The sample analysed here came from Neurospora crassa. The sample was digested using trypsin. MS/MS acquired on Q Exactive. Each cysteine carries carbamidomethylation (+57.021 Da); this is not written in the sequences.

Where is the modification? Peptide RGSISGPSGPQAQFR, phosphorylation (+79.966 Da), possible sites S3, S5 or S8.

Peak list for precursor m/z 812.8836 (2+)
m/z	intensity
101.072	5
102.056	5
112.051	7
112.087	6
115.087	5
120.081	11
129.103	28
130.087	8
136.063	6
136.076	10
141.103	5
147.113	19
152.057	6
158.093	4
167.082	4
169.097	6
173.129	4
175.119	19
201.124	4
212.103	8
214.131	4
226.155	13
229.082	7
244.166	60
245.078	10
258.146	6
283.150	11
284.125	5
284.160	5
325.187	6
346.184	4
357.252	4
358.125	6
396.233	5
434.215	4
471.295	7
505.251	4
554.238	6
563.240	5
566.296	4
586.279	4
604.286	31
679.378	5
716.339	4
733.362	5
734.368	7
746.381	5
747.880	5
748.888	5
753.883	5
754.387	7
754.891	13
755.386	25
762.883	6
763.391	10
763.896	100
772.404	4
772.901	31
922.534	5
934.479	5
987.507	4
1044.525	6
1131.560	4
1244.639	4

site: S3 | peptide: RGS[Phospho]ISGPSGPQAQFR. Evidence: y11 at 1131.560 and y12 at 1244.639. Fits S3. Does not fit S5. Placement on S3 fits y10 at 1044.525, y11 at 1131.560 and y12 at 1244.639; placement on S8 does not.

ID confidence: almost certain, 99%
Peak labels:
ion	m/z
immonium Q	101.072
immonium R-17	112.087
immonium F	120.081
y1-17	158.093
y1	175.119
b2	214.131
internal ISG	258.146
b3-98	283.150
b4-98	396.233
b5-18	563.240
prec-98^2	763.896
y9	987.507
y10	1044.525
y11	1131.560
y12	1244.639